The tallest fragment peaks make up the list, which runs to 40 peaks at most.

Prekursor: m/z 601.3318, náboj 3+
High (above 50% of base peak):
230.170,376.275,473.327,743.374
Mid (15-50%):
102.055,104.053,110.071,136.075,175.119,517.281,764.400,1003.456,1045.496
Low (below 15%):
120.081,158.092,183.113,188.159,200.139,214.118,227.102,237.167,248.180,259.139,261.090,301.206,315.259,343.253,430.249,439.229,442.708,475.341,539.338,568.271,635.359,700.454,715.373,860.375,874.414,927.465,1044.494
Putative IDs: {"(+229.16)-AESPEMEVNLPK(+229.16)": "90%"}
Theoretical neutral mass: 1800.9697 Da
Precursor mass error: +2.1 ppm
Bonds covered: 9 of 11
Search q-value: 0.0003
Protein match: AHNAK nucleoprotein (Ahnak, E9Q616)
Location: 891-902
Observed mass: 1800.974 Da
Order not fixed by the main ion series: P4-E5, N9-L10
Ion assignments: 102.055 E immonium, 104.053 M immonium, 214.118 int VN, 227.102 int PE, 230.170 tag ion, 237.167 y2^2, 261.090 int EM, 301.206 b1, 376.275 y1, 430.249 b2, 473.327 y2, 517.281 b3, 700.454 y4, 743.374 b5, 874.414 b6, 1003.456 b7

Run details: The sample is from Mus musculus. The sample: material: CD4+ T cell blasts; extract: streptavidin affinity purification; mixed: p110δ-AviTag vs control pull-down, unstimulated vs TCR-stimulated. Proteolytic enzyme: trypsin. Fragmentation: HCD; instrument: Q Exactive Plus.